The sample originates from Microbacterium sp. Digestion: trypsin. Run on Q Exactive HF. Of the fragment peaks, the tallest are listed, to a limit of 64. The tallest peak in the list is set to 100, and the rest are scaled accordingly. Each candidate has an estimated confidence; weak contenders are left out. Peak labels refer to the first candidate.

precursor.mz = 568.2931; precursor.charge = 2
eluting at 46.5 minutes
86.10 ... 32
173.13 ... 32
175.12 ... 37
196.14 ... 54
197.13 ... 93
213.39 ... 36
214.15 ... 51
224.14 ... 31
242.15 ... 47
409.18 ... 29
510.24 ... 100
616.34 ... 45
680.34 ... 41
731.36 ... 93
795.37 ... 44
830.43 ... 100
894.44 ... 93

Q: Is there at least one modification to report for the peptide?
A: Yes. Present: oxidation on M9.

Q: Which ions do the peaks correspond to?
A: 175.12 (y1 +R), 409.18 (y3 +SM(ox)), 510.24 (y4 +T), 680.34 (y6 +AV), 795.37 (y7 +D), 894.44 (y8 +V), 242.15 (b2 +QL), 616.34 (y6-CH4SO), 731.36 (y7-CH4SO), 830.43 (y8-CH4SO), 224.14 (b2-H2O), 214.15 (a2), 86.10 (imm L/I)

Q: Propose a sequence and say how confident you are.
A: QLVDAVTSM(ox)R, 99%

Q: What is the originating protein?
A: L-glutamate gamma-semialdehyde dehydrogenase (MLI01_22490, A0A4Y4BAM9, Microbacterium maritypicum), residues 778 to 787; number of other genes with the same peptide: 3.

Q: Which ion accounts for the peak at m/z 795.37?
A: For m/z 795.37, the assignment is y7: the last 7 residues (DAVTSMR), charge 1+.

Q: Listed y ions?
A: y1, y3, y4, y6, y7 and y8.

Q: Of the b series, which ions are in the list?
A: b2.